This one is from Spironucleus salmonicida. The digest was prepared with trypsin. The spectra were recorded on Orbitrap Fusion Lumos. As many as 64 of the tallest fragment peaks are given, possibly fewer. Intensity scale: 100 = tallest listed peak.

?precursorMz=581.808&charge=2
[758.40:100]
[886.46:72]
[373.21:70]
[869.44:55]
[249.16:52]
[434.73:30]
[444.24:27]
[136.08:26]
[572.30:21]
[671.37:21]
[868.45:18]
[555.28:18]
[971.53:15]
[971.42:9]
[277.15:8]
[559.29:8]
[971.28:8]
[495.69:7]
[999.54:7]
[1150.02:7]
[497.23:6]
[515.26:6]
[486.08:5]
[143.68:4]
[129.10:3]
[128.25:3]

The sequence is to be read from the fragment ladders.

The precursor has m/z 581.808 and charge 2+, which gives a neutral mass of 1161.601 Da.

Starting from water plus a proton (19.018), the y series reads from the C-terminus:
y? 373.21: +354.19 = an open gap
y? 444.24: +71.03 = A
y? 572.30: +128.06 = Q
y? 671.37: +99.07 = V
y? 758.40: +87.03 = S
y? 886.46: +128.06 = Q
y? 999.54: +113.08 = L/I
What remains between the final y ion and the whole peptide (MH+)? 163.07 = Y

The steps fix YLQSVQA{354.19}, where a mass stands for residues that they leave open. L is written for L/I.

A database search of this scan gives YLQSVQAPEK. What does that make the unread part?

PEK accounts for the 354.19 gap (calc. 354.190).
Its calculated mass is 1161.603 Da, and the precursor gives 1161.601.

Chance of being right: 99%
Annotation:
| m/z | ion |
|---|---|
| 129.10 | y(1)-H2O |
| 136.08 | Imm-Y |
| 249.16 | a(2) |
| 277.15 | b(2) |
| 373.21 | y(3) |
| 434.73 | y(8)-H2O^2 |
| 444.24 | y(4) |
| 555.28 | y(5)-NH3 |
| 572.30 | y(5) |
| 671.37 | y(6) |
| 758.40 | y(7) |
| 868.45 | y(8)-H2O |
| 886.46 | y(8) |
| 999.54 | y(9) |